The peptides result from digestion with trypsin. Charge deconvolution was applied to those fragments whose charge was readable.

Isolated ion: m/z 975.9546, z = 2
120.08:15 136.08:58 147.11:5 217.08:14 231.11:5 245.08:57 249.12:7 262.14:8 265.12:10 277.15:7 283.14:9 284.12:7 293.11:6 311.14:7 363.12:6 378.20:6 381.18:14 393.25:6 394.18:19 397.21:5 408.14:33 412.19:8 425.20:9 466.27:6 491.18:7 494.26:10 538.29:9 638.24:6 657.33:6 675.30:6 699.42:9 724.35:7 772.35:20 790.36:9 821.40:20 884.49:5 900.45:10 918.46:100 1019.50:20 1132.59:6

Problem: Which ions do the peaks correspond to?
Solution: 147.11 -> y1, 262.14 -> y2, 425.20 -> y3, 538.29 -> y4, 724.35 -> y6, 821.40 -> y7, 918.46 -> y8, 1019.50 -> y9, 1132.59 -> y10, 245.08 -> b2, 408.14 -> b3, 900.45 -> y8-H2O, 638.24 -> b5-H2O, 217.08 -> a2, 231.11 -> int FT-H2O, 249.12 -> int FT, 265.12 -> int TY, 283.14 -> int YF-CO, 284.12 -> int PGE, 293.11 -> int EY, 311.14 -> int YF, 378.20 -> int TYL, 381.18 -> int PPGE, 394.18 -> int YFT-H2O, 397.21 -> int PGEL, 412.19 -> int YFT, 494.26 -> int PPGEL, 657.33 -> int PPGELY, 675.30 -> int PGELYD, 120.08 -> imm. F, 136.08 -> imm. Y

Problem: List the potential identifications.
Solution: DEYFTYLTPPGELYDK (confidence 99%)